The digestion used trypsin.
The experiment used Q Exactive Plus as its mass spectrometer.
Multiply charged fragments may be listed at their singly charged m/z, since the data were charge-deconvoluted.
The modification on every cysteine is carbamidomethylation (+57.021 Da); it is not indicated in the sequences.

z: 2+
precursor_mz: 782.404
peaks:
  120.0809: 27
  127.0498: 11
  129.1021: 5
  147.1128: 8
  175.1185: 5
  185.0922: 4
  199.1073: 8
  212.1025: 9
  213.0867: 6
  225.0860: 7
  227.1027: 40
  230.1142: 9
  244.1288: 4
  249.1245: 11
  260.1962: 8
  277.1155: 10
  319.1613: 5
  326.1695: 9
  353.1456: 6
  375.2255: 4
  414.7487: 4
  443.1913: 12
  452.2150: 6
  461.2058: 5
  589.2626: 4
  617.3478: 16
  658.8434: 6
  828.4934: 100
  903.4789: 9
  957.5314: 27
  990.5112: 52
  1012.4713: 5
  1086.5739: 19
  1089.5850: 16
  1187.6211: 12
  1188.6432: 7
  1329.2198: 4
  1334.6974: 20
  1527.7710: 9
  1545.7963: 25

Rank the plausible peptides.
QTFTEEPITQTIR
Certainty: secure, 99%

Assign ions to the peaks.
ion	m/z
y7	828.4934
int EP	227.1027
imm. F	120.0809
y8	957.5314
y11	1334.6974
y9	1086.5739
y10	1187.6211
int TF	249.1245
b2-H2O	212.1025
b2	230.1142
int EP-CO	199.1073
b2-NH3	213.0867
y11-H2O++	658.8434
b4-NH3	461.2058
y1	175.1185
b5-H2O	589.2626
y7++	414.7487